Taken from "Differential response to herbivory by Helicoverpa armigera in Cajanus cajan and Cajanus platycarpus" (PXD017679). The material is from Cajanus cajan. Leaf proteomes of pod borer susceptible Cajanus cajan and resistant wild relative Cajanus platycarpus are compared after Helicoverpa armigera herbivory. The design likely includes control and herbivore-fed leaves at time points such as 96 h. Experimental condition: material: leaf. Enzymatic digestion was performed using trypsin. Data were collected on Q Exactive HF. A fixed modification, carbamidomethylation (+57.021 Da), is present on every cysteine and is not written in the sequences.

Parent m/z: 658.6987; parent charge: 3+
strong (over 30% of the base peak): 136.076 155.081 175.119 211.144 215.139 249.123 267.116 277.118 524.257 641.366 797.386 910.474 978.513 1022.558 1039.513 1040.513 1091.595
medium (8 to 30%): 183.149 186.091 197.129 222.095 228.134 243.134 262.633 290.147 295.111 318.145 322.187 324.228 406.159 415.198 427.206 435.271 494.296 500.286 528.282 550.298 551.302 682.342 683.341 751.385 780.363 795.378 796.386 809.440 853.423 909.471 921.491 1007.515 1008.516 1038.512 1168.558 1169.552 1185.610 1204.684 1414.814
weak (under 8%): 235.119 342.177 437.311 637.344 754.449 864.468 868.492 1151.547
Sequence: LEPGYPLIIGGINIPHDR, probability 0.99
Chemical formula: C91H144N24O25 | Mass error: +0.4 ppm | Explained intensity: 45% | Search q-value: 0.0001 | Protein: 2-C-methyl-D-erythritol 2,4-cyclodiphosphate synthase (KK1_013644, A0A151TJV0) | Location: 84-101 | Species: Cajanus cajan | Observed mass: 1973.074 Da
Ion assignments: {"y4+": 524.26, "y9+": 978.51, "y10+": 1091.60, "immonium Y": 136.08, "a2+": 215.14, "y1+": 175.12, "int PGYPLI": 641.37, "int PLI": 324.23, "y15-NH3++": 809.44, "y6+": 751.39, "int PGY": 318.15, "int PGYPL": 528.28, "y8+": 921.49, "b2+": 243.13, "y11+": 1204.68, "int IGG": 228.13, "y4++": 262.63, "y2+": 290.15, "y13+": 1414.81, "y3+": 427.21, "int PGYP": 415.20, "y5+": 637.34, "y7+": 864.47, "int PLII": 437.31, "int GGIN": 342.18}
Probable second peptide in the scan: FEELNMDLFR (2+, m/z 657.31): b2+ 277.12, y2+ 322.19, b3+ 406.16, y3+ 435.27, y4+ 550.30, y6+ 795.38